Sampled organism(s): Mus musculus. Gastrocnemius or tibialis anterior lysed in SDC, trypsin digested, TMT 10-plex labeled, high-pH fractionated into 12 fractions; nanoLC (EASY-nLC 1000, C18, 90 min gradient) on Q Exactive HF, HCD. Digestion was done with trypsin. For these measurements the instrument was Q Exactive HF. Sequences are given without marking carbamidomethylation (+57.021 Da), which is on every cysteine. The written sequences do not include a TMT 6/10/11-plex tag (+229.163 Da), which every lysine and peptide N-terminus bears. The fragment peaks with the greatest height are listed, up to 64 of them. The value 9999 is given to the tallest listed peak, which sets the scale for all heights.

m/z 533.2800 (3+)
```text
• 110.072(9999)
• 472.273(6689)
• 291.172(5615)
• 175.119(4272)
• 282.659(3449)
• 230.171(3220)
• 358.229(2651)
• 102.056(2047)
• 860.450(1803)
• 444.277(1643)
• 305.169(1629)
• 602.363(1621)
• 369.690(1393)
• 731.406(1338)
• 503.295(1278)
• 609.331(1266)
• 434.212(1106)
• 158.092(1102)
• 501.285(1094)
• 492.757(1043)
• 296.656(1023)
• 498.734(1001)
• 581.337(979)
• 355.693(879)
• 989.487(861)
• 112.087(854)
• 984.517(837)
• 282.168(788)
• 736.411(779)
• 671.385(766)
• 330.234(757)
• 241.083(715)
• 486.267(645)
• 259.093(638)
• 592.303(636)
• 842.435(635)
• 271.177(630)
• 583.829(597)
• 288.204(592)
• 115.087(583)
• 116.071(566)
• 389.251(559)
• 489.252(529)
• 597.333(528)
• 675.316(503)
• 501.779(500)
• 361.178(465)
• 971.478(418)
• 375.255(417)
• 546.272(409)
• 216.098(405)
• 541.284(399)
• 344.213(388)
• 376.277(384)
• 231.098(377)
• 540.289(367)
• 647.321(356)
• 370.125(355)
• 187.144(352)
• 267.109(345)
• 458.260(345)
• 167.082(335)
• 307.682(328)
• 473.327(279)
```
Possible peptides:
1) QNHEEEVNTLR	0.99
Formula: C63[13C]4H109N20[15N]O24
Error: +7.7 ppm
Matched intensity: 70%
Taxon: Mus musculus
Observed mass: 1596.818 Da
Stretches of unproven order: none
Labelled peaks:
```text
• 110.072(9999) [immonium H]
• 472.273(6689) [b(2)]
• 291.172(5615) [?]
• 175.119(4272) [y(1)]
• 282.659(3449) [?]
• 230.171(3220) [whole tag]
• 358.229(2651) [b(1)]
• 102.056(2047) [immonium E]
• 860.450(1803) [y(7)]
• 444.277(1643) [a(2)]
• 305.169(1629) [b(3)^2]
• 602.363(1621) [y(5)]
• 369.690(1393) [b(4)^2]
• 731.406(1338) [y(6)]
• 503.295(1278) [y(4)]
• 609.331(1266) [b(3)]
• 434.212(1106) [b(5)^2]
• 158.092(1102) [y(1)-NH3]
• 501.285(1094) [?]
• 492.757(1043) [?]
• 296.656(1023) [b(3)-NH3^2]
• 498.734(1001) [b(6)^2]
• 581.337(979) [a(3)]
• 355.693(879) [?]
• 989.487(861) [y(8)]
• 112.087(854) [immonium R-NH3]
• 984.517(837) [?]
• 282.168(788) [?]
• 736.411(779) [?]
• 671.385(766) [?]
• 330.234(757) [a(1)]
• 241.083(715) [int(EE-H2O)]
• 486.267(645) [y(4)-NH3]
• 259.093(638) [int(EE)]
• 592.303(636) [b(3)-NH3]
• 842.435(635) [y(7)-H2O]
• 271.177(630) [y(2)-NH3]
• 583.829(597) [?]
• 288.204(592) [y(2)]
• 115.087(583) [?]
• 116.071(566) [?]
• 389.251(559) [y(3)]
• 489.252(529) [?]
• 597.333(528) [?]
• 675.316(503) [?]
• 501.779(500) [?]
• 361.178(465) [b(4)-NH3^2]
• 971.478(418) [y(8)-H2O]
• 375.255(417) [?]
• 546.272(409) [?]
• 216.098(405) [int(NT)]
• 541.284(399) [?]
• 344.213(388) [?]
• 376.277(384) [?]
• 231.098(377) [int(EE-CO)]
• 540.289(367) [?]
• 647.321(356) [?]
• 370.125(355) [?]
• 187.144(352) [?]
• 267.109(345) [int(HE)]
• 458.260(345) [?]
• 167.082(335) [?]
• 307.682(328) [?]
• 473.327(279) [?]
```